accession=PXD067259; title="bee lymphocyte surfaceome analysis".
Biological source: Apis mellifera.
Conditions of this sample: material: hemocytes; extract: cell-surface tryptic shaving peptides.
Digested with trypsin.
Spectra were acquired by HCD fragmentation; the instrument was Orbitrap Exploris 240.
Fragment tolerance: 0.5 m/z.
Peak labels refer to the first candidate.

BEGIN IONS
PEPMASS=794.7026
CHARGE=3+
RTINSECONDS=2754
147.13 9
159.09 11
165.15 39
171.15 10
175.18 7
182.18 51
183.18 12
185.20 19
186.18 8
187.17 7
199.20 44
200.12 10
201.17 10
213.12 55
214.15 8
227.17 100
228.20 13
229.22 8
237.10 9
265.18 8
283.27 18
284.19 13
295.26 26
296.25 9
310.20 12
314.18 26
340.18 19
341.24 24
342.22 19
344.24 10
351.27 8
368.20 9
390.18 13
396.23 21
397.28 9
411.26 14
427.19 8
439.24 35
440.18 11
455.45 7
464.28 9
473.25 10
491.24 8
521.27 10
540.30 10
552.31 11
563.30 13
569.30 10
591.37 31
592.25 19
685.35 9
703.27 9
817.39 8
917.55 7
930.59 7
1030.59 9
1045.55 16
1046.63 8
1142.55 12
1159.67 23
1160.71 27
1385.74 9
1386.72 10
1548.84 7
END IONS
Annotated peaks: {"159.09": "imm. W", "165.15": "y1-NH3", "171.15": "b3^2", "182.18": "y1", "295.26": "y2", "341.24": "b3", "521.27": "y4", "591.37": "b5", "817.39": "b7", "930.59": "b8", "1045.55": "b9", "1046.63": "b9 isotope", "1142.55": "b10-NH3", "1159.67": "b10", "1385.74": "b12", "1548.84": "b13"}
Peptide call: GPWIHPEIDNPEYTPDPELY - very high, 99%
Modifications: none
Molecular formula: C111H152N24O35
Precursor error: +0.3 ppm
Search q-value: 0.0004
Protein's organism: Apis mellifera
Cleavage: one end was not made by the enzyme
Order not shown by the fragments: G1-W3, I4-H5, P6-E7, P11-E12, T14-D16, P17-E18